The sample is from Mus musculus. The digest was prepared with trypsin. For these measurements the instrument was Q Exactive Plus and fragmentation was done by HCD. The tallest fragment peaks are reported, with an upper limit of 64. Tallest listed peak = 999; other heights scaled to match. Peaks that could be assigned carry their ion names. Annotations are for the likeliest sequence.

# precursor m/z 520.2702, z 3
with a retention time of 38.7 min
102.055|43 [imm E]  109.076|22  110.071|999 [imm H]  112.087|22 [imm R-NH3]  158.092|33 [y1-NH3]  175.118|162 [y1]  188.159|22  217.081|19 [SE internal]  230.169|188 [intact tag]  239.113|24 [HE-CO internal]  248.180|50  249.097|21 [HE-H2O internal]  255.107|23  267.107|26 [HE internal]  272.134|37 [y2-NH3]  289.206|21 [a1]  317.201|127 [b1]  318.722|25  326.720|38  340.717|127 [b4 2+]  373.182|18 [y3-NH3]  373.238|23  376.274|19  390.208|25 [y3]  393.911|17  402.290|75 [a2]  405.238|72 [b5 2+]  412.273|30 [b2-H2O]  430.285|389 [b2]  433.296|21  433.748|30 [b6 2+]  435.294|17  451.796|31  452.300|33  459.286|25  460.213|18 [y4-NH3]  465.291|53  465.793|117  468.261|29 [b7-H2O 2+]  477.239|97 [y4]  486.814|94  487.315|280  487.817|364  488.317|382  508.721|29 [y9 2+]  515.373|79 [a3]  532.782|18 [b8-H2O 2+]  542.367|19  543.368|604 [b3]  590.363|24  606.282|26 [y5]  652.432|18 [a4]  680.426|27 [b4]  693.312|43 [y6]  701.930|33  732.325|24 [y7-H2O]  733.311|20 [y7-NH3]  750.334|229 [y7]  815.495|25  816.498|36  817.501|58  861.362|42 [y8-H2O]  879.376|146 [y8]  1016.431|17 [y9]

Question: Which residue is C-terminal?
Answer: R, arginine.

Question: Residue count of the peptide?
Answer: Peptide length = 12 residues.

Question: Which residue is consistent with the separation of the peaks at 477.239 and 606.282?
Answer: The step is 129.043; glutamate (E) has residue mass 129.043 and matches it.

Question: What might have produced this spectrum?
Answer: [TMT6plex]-SLLHEGSESTNR
Match confidence: 0.99

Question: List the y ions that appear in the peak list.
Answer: y1, y3, y4, y5, y6, y7, y8 and y9.

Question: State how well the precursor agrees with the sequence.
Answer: Compared with the calculated m/z (520.2723), the error amounts to -4.0 ppm.